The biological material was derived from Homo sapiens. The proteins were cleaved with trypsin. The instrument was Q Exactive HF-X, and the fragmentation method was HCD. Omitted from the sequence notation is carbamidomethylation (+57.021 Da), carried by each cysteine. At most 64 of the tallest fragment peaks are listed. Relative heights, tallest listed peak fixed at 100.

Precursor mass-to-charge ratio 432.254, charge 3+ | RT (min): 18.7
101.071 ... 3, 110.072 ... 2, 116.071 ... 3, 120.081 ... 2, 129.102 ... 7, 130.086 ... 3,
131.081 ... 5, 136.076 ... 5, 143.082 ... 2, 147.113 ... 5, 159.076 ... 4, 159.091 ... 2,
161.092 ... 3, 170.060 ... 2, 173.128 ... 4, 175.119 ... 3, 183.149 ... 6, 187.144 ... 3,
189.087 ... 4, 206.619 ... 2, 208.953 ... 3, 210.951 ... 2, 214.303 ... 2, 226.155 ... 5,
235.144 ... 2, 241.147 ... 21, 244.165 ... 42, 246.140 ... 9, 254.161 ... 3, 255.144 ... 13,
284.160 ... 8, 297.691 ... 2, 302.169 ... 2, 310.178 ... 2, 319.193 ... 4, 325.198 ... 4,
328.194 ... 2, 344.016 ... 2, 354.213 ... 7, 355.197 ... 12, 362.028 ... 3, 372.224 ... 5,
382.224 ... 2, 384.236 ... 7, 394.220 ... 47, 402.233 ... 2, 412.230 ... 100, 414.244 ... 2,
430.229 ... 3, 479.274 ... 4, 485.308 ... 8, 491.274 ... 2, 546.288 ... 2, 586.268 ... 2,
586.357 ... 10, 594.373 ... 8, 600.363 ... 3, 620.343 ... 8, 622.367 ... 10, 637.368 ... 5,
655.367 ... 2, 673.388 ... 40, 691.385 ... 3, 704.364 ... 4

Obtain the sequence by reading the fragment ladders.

Taking the precursor at m/z 432.254 with its charge of 3+, we get a neutral mass of 1293.740 Da.

y ions: C-terminus first, starting mass water plus a proton (19.018):
y1 147.113: +128.095 = K
y2 244.165: +97.052 = P
y3 372.224: +128.059 = Q
y4 485.308: +113.084 = L/I
y5 586.357: +101.049 = T
y6 673.388: +87.031 = S
Interval from the last y ion to the full peptide (MH+): 621.36 = a stretch of undetermined residues

b ions read from the N-terminal end; the starting point is a proton (1.007):
b2 254.161: +253.154 = a gap consistent with P + R
b3 325.198: +71.037 = A
b4 412.230: +87.032 = S
b6 622.367: +210.137 = a gap consistent with L/I + P

These steps get as far as [253.154 Da]AS[210.137 Da]STLQPK, leaving the gaps open. Leu and Ile weigh the same, so both are written L.

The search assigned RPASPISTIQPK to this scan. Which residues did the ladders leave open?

253.154 Da is RP, whose residues add up to 253.154.
210.137 Da is PI, whose residues add up to 210.137.
Whole peptide: calculated 1293.740 Da, measured 1293.740.

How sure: 0.99
Matched peaks: 147.113 [y1 +K]; 244.165 [y2 +P]; 372.224 [y3 +Q]; 485.308 [y4 +I]; 586.357 [y5 +T]; 673.388 [y6 +S]; 254.161 [b2 +RP]; 325.198 [b3 +A]; 412.230 [b4 +S]; 206.619 [b4++]; 255.144 [b5++ +P]; 622.367 [b6 +I]; 129.102 [y1-H2O]; 130.086 [y1-NH3]; 226.155 [y2-H2O]; 354.213 [y3-H2O]; 328.194 [y6-H2O++]; 394.220 [b4-H2O]; 491.274 [b5-H2O]; 246.140 [b5-H2O++]; 691.385 [b7-H2O]; 384.236 [a4]; 594.373 [a6]; 131.081 [internal AS-CO]; 159.076 [internal AS]; 161.092 [internal ST-CO]; 189.087 [internal ST]; 284.160 [internal IST-H2O]; 302.169 [internal IST]; 430.229 [internal STIQ]; 101.071 [immonium Q]